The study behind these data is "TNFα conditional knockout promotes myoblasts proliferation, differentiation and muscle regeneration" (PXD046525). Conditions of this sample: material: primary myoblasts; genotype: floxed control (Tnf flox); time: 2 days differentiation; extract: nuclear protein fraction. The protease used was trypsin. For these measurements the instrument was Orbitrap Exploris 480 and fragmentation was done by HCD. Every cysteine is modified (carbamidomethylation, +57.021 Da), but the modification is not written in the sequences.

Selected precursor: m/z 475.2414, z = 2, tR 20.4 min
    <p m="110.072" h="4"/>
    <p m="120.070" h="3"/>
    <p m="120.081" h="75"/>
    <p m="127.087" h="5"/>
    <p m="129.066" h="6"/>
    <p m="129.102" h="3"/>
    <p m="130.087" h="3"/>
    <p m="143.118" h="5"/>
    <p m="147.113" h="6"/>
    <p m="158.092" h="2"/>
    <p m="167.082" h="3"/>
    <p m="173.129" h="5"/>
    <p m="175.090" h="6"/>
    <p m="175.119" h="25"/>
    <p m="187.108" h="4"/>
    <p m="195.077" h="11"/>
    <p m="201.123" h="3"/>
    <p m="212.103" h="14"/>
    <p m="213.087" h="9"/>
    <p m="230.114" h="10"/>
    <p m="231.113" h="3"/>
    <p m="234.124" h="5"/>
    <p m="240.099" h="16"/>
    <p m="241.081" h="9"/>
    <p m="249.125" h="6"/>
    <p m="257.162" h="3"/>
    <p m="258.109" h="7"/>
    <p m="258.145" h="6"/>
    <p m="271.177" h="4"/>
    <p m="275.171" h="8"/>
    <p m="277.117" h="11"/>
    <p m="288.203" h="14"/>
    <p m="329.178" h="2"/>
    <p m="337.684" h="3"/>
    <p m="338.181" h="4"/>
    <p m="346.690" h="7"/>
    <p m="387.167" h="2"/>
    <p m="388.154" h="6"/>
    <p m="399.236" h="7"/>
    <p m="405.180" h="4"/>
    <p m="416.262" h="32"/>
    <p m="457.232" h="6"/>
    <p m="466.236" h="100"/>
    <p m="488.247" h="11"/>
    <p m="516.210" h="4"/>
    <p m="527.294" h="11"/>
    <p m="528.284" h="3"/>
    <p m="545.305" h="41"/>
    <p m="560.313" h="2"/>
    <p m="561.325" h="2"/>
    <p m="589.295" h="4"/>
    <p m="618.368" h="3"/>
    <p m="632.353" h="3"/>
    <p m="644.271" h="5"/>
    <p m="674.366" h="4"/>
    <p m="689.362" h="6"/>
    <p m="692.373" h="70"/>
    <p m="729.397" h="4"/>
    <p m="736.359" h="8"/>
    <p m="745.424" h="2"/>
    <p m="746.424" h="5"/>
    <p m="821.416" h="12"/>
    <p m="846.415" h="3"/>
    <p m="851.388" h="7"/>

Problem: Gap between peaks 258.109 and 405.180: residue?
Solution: The gap amounts to 147.071; the matching residue is phenylalanine (F) at residue mass 147.068.

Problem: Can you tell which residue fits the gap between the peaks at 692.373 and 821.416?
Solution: The step is 129.043; glutamate (E) has residue mass 129.043 and matches it.

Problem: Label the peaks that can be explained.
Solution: 175.119 (y1 +R); 288.203 (y2 +L); 416.262 (y3 +Q); 545.305 (y4 +E); 692.373 (y5 +F); 346.690 (y5++); 821.416 (y6 +E); 258.109 (b2 +QE); 405.180 (b3 +F); 158.092 (y1-NH3); 271.177 (y2-NH3); 399.236 (y3-NH3); 527.294 (y4-H2O); 674.366 (y5-H2O); 337.684 (y5-H2O++); 338.181 (y5-NH3++); 240.099 (b2-H2O); 241.081 (b2-NH3); 387.167 (b3-H2O); 388.154 (b3-NH3); 516.210 (b4-H2O); 644.271 (b5-H2O); 230.114 (a2); 466.236 (precursor-H2O++); 249.125 (int EF-CO); 277.117 (int EF); 120.081 (imm. F)

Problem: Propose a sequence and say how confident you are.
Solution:
- QEFEQLR (near certain, 99%)

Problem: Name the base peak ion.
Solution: m/z: 466.236 | Ion: precursor-H2O++ | Description: the whole peptide after loss of water

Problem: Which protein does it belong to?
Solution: Nexilin (Nexn, Q7TPW1), residues 337 to 343.

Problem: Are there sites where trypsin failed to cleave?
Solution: None.

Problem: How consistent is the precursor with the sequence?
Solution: The computed m/z is 475.2405; the error is therefore +1.8 ppm.